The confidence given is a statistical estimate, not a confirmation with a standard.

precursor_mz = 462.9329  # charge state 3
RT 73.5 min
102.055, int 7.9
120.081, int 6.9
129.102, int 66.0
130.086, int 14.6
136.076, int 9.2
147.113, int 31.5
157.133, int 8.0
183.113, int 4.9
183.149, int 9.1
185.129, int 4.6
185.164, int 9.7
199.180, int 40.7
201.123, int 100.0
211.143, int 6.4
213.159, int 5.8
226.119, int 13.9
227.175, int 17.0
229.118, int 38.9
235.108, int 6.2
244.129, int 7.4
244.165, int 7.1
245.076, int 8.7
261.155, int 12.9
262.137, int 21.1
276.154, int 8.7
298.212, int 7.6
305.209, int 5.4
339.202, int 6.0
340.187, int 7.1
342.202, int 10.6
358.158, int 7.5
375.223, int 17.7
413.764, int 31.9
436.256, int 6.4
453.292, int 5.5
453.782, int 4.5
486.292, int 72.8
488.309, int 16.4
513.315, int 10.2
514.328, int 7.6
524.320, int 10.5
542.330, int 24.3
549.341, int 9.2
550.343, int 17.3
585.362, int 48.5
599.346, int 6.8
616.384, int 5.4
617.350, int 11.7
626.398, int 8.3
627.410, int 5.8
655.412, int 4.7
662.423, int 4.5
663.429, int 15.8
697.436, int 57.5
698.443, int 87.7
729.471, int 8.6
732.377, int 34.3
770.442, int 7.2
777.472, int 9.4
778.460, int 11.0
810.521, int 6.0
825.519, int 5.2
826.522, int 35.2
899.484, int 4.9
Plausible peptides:
- KIGVGSLDELIDK (prob. 99%)
Elemental formula: C61H107N15O21
Calculated monoisotopic mass: 1385.7766 Da
Precursor error: +0.2 ppm
Cleavages seen: 7 of 12
Species: Bacteroides intestinalis
Fragment assignments:
mz,ion
102.06,E immonium
129.10,y1-H2O
130.09,y1-NH3
147.11,y1
244.13,y2-H2O
262.14,y2
375.22,y3
488.31,y4
524.32,b6-H2O
542.33,b6
599.35,y5-H2O
617.35,y5
655.41,b7
732.38,y6
770.44,b8
899.48,b9
Probable second peptide in the scan: IIAILQPR/2 at m/z 462.31, with b2 227.18, b3 298.21, y4 513.32, y5 626.40, y6 697.44, y7 810.52

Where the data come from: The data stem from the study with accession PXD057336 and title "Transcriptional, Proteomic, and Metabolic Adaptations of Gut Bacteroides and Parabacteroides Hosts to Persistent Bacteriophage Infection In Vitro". Proteolysis was carried out with trypsin. The fragmentation method was HCD, and the measurements were made on Orbitrap Exploris 480.